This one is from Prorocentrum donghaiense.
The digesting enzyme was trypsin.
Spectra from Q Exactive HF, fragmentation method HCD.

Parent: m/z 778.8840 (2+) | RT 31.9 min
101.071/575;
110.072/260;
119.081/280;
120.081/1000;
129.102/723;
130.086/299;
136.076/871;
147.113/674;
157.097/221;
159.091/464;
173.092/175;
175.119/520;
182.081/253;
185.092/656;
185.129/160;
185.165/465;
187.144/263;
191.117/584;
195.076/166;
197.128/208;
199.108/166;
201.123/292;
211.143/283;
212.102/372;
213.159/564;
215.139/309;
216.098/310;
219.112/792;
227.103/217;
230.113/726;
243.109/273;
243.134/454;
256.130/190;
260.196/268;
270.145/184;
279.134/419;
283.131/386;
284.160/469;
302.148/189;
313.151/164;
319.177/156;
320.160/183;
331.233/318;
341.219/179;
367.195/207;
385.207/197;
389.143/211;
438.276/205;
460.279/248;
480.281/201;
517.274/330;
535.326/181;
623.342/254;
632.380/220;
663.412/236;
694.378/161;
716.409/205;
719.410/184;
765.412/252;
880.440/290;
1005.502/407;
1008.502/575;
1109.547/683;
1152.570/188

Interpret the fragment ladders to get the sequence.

The neutral mass of the precursor (m/z 778.8840, 2+) is 1555.753 Da.

Series: y; read from: C-terminus; start: water plus a proton (19.018):
y1 147.113: +128.095 = K
y2 260.196: +113.083 = L/I
y3 331.233: +71.037 = A
y4 460.279: +129.046 = E
y5 623.342: +163.063 = Y
y6 694.378: +71.036 = A
y7 765.412: +71.034 = A
y8 880.440: +115.028 = D
y? 1008.502: +128.062 = possibly Q, or A + G (order not shown)
y? 1109.547: +101.045 = T
From the final y ion to the whole peptide (MH+): 447.21 = a stretch that the mass alone does not identify

b-ion series, N-terminus onward, starting at 1.007 (a proton):
b2 219.112: +218.105 = possibly A + F (order not shown)
b3 320.160: +101.048 = T

The complement of y 1109.547 lies 128.06 from b 320.160: Q

Together the steps give [218.105]TQT[128.062]DAAYEALK, with each open stretch written as its mass. Each L may be isoleucine.

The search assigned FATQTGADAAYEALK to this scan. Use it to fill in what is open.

218.105 = FA (calculated 218.106)
128.062 = GA (calculated 128.059)
Total: 1555.752 Da calculated, 1555.753 Da from the precursor.

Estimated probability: 0.99
What each peak is:
* 147.113 = y1
* 260.196 = y2
* 331.233 = y3
* 460.279 = y4
* 623.342 = y5
* 694.378 = y6
* 765.412 = y7
* 880.440 = y8
* 1008.502 = y10
* 1109.547 = y11
* 219.112 = b2
* 320.160 = b3
* 129.102 = y1-H2O
* 130.086 = y1-NH3
* 302.148 = b3-H2O
* 191.117 = a2
* 212.102 = internal TGA-H2O
* 230.113 = internal TGA
* 101.071 = imm Q
* 120.081 = imm F
* 136.076 = imm Y